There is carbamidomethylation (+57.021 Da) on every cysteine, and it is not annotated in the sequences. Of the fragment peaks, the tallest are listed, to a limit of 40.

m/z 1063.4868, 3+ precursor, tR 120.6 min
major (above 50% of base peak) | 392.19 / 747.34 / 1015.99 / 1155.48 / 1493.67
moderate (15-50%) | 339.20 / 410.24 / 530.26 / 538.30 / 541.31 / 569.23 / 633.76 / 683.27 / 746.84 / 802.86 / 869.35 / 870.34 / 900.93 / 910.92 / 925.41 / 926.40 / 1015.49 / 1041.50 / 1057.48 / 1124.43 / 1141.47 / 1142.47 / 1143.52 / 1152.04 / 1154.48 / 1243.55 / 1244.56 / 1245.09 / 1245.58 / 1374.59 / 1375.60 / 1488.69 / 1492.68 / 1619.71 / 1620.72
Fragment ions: 530.26 y(4)+ | 926.40 y(8)+ | 1155.48 y(11)+ +GGD | 1493.67 y(14)+ +PLQ | 747.34 y(14)++ | 910.92 y(17)++ +AQQ | 1015.99 y(19)++ +PI | 1152.04 y(22)++ +GSQ | 1245.09 y(23)++ +W | 633.76 y(12)-NH3++ | 802.86 y(15)-NH3++ | 1143.52 y(22)-NH3++ | 569.23 b(5)-NH3+ | 683.27 b(6)-NH3+ | 869.35 b(7)-NH3+ | 1141.47 b(10)-NH3+ | 1057.48 precursor-H2O+++ | 339.20 int(QPI) | 410.24 int(QPIA) | 538.30 int(PIAQQ) | 1142.47 b(10)-NH3+ iso1
Putative peptide: QTNNQNWGSQPIAQQPLQGGDHSGN(+0.98)YGYK
Confidence: favoured
Other possibilities: n/a

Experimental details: The specimen is from Homo sapiens. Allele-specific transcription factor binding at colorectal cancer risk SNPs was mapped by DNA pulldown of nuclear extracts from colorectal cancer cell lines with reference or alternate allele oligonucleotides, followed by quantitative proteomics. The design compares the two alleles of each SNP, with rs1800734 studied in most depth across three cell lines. Conditions of this sample: strain: LoVo. The proteins underwent trypsin digestion. Ion dissociation was performed by HCD.